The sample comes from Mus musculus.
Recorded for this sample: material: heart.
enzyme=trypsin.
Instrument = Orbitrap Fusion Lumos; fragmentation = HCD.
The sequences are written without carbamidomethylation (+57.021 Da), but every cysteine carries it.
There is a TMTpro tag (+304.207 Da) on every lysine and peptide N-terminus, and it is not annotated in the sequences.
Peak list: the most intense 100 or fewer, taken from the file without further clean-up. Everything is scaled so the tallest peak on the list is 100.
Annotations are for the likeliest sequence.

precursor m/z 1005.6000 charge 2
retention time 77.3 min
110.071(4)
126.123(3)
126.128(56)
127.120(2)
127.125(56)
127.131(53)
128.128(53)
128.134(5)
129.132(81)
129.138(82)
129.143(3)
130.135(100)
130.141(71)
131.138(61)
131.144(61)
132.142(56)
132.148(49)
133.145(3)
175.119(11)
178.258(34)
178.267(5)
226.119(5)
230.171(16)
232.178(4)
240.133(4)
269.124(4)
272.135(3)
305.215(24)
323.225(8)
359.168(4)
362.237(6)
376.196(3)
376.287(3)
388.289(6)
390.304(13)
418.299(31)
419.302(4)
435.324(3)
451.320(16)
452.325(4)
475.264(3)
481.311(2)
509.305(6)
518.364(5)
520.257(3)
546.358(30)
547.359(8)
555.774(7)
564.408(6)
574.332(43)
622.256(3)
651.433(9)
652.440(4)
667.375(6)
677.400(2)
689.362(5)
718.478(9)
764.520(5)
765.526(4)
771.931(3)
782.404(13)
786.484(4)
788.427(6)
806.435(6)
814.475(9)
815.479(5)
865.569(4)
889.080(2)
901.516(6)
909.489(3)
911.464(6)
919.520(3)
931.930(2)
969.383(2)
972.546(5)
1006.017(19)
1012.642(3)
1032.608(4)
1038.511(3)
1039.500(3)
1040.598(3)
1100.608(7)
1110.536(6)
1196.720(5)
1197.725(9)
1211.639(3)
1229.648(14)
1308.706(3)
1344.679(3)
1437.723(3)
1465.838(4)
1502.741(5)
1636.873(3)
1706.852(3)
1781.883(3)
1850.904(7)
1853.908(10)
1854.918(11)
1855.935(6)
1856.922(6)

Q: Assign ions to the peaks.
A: y1 +K = 451.320 | y2 +L = 564.408 | y3 +S = 651.433 | y4 +L = 764.520 | y5 +T = 865.569 | y6 +F = 1012.642 | y8 +PS = 1196.720 | b1 +I = 418.299 | b2 +Q = 546.358 | b5 +PGN = 814.475 | b9-NH3 = 1229.648 | a1 = 390.304 | a2 = 518.364 | a5 = 786.484 | int. PGN = 269.124 | intact tag = 305.215 | reporter ion = 126.123 | reporter ion = 126.128 | reporter ion = 127.120 | reporter ion = 127.125 | reporter ion = 127.131 | reporter ion = 128.128 | reporter ion = 128.134 | reporter ion = 129.132 | reporter ion = 129.138 | reporter ion = 129.143 | reporter ion = 130.135 | reporter ion = 130.141 | reporter ion = 131.138 | reporter ion = 131.144 | reporter ion = 132.142 | reporter ion = 132.148 | reporter ion = 133.145 | b1 13C = 419.302 | y1 13C = 452.325 | b2 13C = 547.359 | y3 13C = 652.440 | y4 13C = 765.526 | b5 13C = 815.479

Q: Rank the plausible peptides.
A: IQPGNPSFTLSLK
Estimated probability: 0.99
Apparently also in the isolation window: GFGTDEQAIVDVVSNR [z=2] - y1 = 175.119 | y3 = 376.196 | y4 = 475.264 | b2 = 509.305 | y5 = 574.332 | b4 = 667.375 | y6 = 689.362 | b5 = 782.404 | y7 = 788.427 | y8 = 901.516 | y9 = 972.546 | b7 = 1039.500 | y10 = 1100.608 | b8 = 1110.536 | y12 = 1344.679 | b11 = 1437.723 | y14 = 1502.741